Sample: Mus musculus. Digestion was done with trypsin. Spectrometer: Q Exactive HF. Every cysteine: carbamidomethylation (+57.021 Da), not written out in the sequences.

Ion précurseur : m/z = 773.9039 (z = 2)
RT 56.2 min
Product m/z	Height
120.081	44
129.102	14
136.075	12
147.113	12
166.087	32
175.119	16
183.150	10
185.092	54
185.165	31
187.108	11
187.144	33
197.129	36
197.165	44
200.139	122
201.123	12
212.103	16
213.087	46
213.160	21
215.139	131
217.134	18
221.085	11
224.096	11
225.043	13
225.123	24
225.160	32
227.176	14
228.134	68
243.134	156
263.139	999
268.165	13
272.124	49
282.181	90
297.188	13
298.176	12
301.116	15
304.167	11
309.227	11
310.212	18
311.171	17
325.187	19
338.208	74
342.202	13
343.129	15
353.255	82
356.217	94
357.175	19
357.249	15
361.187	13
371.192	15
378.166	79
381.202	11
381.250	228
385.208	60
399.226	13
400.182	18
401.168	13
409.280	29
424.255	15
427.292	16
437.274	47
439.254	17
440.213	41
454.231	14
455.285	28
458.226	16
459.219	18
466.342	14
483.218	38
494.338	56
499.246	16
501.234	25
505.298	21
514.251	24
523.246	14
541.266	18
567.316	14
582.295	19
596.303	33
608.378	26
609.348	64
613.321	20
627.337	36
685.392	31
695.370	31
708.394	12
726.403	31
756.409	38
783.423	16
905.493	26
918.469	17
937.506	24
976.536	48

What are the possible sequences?
EILVGDVGATITDPF (prob. 99%)

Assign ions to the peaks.
mz,ion
166.087,y1
263.139,y2
378.166,y3
243.134,b2
356.217,b3
455.285,b4
627.337,b6
726.403,b7
783.423,b8
225.123,b2-H2O
338.208,b3-H2O
437.274,b4-H2O
708.394,b7-H2O
937.506,b10-H2O
215.139,a2
427.292,a4
185.092,DP-CO internal
185.165,LV-CO internal
213.087,DP internal
213.160,LV internal
227.176,IL internal
228.134,VGA internal
272.124,VGD internal
371.192,VGDV internal
385.208,LVGD internal
120.081,F immonium